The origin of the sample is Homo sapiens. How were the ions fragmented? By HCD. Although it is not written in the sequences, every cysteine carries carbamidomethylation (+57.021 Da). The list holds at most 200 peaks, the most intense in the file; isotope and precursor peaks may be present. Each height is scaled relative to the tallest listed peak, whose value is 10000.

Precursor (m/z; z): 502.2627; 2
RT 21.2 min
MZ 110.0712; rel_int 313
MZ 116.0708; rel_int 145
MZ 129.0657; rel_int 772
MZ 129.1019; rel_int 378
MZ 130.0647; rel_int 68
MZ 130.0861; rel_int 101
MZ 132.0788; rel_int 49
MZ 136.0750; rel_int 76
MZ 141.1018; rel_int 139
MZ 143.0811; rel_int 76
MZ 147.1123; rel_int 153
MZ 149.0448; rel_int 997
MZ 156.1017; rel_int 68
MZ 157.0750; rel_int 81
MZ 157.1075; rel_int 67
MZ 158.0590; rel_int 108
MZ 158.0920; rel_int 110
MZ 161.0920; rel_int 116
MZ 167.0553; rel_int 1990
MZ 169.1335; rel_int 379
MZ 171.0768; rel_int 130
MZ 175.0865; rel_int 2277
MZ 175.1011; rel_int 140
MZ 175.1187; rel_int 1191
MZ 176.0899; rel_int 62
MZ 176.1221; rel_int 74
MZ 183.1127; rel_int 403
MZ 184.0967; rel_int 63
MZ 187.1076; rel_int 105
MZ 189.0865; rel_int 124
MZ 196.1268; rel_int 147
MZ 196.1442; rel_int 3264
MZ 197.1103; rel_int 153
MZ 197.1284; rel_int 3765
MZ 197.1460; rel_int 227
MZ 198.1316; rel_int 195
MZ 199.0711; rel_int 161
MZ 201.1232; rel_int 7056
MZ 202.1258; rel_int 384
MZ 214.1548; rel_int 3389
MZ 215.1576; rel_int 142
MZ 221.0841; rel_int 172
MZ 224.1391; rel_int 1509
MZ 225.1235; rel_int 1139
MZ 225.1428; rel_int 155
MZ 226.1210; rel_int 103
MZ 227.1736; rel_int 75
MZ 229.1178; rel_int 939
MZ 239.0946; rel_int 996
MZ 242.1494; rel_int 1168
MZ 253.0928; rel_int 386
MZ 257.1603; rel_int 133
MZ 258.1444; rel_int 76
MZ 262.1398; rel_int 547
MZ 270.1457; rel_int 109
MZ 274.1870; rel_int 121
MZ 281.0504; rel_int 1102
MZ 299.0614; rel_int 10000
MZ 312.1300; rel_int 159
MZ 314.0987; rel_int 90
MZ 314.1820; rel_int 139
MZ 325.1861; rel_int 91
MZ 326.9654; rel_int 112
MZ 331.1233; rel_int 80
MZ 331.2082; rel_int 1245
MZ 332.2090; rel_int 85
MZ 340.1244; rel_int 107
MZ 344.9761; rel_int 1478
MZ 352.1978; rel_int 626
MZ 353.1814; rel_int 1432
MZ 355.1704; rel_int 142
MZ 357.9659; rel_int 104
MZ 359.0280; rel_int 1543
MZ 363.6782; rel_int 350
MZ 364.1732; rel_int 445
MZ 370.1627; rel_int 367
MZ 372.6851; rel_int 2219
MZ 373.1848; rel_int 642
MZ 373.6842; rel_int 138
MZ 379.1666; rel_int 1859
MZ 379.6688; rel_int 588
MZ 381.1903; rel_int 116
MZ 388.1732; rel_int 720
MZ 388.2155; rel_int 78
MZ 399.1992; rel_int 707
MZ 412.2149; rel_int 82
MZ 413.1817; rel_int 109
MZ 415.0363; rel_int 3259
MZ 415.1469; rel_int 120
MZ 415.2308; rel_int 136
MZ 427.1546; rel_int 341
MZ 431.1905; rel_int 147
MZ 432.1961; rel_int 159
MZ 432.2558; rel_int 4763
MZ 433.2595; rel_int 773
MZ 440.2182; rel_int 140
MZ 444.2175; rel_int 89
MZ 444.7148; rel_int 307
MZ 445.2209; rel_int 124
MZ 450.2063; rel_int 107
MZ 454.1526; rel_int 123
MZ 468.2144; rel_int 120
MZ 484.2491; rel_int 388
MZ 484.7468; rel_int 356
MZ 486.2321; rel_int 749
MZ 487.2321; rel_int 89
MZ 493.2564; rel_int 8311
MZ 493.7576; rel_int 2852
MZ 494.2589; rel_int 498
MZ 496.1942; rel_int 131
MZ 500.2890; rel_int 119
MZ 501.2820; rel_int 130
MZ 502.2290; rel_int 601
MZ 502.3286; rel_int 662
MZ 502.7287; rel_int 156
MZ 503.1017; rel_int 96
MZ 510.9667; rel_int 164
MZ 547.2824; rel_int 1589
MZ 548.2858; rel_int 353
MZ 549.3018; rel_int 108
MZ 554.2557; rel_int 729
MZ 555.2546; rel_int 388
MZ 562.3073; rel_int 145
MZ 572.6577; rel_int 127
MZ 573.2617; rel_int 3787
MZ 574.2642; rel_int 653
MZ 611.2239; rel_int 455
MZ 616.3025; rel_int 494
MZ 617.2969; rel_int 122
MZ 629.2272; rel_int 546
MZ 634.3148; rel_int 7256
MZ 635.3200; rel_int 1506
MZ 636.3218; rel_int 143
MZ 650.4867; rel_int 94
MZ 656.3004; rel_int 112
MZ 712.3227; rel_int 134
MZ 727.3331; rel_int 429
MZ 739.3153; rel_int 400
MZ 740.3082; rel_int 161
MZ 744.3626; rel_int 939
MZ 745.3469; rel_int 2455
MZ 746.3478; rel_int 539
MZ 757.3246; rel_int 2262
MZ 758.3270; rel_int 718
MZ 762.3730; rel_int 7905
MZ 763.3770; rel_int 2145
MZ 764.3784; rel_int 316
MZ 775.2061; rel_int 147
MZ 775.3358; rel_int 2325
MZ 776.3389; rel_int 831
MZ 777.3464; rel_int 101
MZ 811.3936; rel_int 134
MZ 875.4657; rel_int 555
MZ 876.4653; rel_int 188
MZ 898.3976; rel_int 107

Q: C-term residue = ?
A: Arginine [R].

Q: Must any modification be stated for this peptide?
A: None to report.

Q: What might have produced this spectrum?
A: {"QIQSDTGVR": 0.99}

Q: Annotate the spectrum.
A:
175.12 y_1
274.19 y_2
331.21 y_3
432.26 y_4
547.28 y_5
634.31 y_6
762.37 y_7
242.15 b_2
157.11 y_1-H2O
158.09 y_1-NH3
257.16 y_2-NH3
314.18 y_3-NH3
415.23 y_4-NH3
616.30 y_6-H2O
744.36 y_7-H2O
745.35 y_7-NH3
372.69 y_7-H2O^2
224.14 b_2-H2O
225.12 b_2-NH3
352.20 b_3-H2O
353.18 b_3-NH3
440.22 b_4-NH3
554.26 b_5-H2O
712.32 b_7-H2O
811.39 b_8-H2O
214.15 a_2
493.26 precursor-H2O^2
258.14 int(TGV)
331.12 int(QSD)
176.12 y_1+i
215.16 a_2+i
225.14 b_2-H2O+i
332.21 y_3+i
373.18 y_7-H2O^2+i
373.68 y_7-H2O^2+2i
433.26 y_4+i
493.76 precursor-H2O^2+i
494.26 precursor-H2O^2+2i
548.29 y_5+i
555.25 b_5-H2O+i
635.32 y_6+i
636.32 y_6+2i
746.35 y_7-NH3+i
763.38 y_7+i
764.38 y_7+2i

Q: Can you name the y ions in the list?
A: y1, y2, y3, y4, y5, y6 and y7.